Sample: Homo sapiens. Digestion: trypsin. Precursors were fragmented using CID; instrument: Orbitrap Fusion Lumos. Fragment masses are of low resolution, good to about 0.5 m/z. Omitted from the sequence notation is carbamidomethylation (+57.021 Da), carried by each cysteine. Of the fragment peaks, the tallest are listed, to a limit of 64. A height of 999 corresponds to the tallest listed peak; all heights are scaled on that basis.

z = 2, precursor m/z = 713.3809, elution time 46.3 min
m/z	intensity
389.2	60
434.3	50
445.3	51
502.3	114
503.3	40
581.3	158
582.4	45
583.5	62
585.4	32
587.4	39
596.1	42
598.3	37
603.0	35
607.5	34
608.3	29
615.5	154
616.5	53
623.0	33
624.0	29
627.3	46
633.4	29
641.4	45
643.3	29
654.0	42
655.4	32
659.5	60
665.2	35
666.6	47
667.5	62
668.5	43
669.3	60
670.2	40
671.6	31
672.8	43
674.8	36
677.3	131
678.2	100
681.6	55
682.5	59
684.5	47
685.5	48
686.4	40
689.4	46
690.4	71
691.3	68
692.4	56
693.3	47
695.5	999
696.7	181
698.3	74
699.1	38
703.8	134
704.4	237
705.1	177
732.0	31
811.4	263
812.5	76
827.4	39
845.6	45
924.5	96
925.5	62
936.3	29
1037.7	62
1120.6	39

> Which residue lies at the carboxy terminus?
Arginine (R).

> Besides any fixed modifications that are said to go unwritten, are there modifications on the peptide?
Modifications to report: none.

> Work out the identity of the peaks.
- 434.3: y3
- 581.3: y4
- 811.4: y6
- 924.5: y7
- 1037.7: y8
- 389.2: b3
- 502.3: b4
- 615.5: b5
- 845.6: b7
- 1120.6: b9
- 704.4: parent-H2O++
- 503.3: b4 isotope
- 582.4: y4 isotope
- 616.5: b5 isotope
- 812.5: y6 isotope
- 925.5: y7 isotope

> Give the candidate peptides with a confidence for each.
FIQLLTEFQMR - very strong